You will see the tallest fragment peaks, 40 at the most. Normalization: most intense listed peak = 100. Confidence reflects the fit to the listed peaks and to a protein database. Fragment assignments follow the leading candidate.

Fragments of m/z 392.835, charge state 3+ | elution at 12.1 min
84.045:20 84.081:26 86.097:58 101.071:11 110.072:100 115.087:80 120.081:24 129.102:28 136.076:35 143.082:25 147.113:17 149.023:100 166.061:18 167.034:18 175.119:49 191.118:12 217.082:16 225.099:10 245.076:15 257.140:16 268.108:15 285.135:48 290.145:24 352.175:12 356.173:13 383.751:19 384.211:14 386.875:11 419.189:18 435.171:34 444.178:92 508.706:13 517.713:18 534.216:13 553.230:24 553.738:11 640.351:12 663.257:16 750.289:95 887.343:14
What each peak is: 110.072 imm(H), 750.289 y6+, 444.178 b8++, 115.087 a2+, 175.119 y1+, 285.135 internal FH, 435.171 b8-H2O++, 143.082 b2+, 553.230 y9++, 290.145 b3+, 120.081 imm(F), 84.045 imm(E-H2O), 419.189 y3+, 517.713 y8++, 217.082 internal SE, 663.257 y5+, 257.140 internal FH-CO, 245.076 internal ED, 887.343 b8+, 356.173 internal AFH, 534.216 y4+, 508.706 y8-H2O++, 225.099 internal HS
Peptide: AAFHSEDEDR, probability 0.99
Modifications: none; Chemical formula: C48H69N15O20; Theoretical neutral mass: 1175.4843 Da; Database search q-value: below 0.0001; Residues whose order the peaks leave open: none

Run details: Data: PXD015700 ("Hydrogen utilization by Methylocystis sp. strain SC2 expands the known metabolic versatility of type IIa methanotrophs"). Sample: Methylocystis hydrogenophila. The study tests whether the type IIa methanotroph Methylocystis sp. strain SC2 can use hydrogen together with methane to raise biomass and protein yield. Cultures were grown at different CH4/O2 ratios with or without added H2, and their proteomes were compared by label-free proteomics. Recorded for this sample: strain: SC2; material: cells. Proteins were cut into peptides with trypsin. Spectra were acquired on Q Exactive.